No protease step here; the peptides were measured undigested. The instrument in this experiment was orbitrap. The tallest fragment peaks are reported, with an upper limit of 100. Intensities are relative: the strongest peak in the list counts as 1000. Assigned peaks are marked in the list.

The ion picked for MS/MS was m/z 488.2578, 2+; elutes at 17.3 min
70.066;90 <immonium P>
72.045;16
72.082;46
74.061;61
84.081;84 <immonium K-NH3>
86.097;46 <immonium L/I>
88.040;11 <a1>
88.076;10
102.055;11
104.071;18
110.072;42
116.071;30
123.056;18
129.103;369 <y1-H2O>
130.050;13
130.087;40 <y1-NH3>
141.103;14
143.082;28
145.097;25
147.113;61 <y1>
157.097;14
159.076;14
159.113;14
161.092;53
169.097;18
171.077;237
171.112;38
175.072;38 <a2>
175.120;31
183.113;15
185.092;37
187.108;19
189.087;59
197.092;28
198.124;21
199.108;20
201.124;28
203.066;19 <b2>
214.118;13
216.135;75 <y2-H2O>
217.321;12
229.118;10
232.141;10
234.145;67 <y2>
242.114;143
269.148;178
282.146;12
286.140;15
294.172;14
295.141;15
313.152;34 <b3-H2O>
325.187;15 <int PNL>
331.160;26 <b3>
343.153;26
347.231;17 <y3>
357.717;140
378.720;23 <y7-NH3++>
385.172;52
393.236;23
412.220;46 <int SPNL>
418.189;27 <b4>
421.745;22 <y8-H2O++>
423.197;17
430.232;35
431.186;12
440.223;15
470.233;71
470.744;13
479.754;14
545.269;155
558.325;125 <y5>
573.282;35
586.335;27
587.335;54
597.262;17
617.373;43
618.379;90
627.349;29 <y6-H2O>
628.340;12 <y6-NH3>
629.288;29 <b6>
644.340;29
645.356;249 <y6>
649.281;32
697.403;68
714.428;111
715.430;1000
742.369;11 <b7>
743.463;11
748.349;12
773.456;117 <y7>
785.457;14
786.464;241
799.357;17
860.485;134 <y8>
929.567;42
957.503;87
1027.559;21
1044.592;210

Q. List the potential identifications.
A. DSKSPNLSK - secure

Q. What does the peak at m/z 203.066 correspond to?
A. Peak at m/z 203.066, assigned b2: the first 2 residues (DS), charge 1+.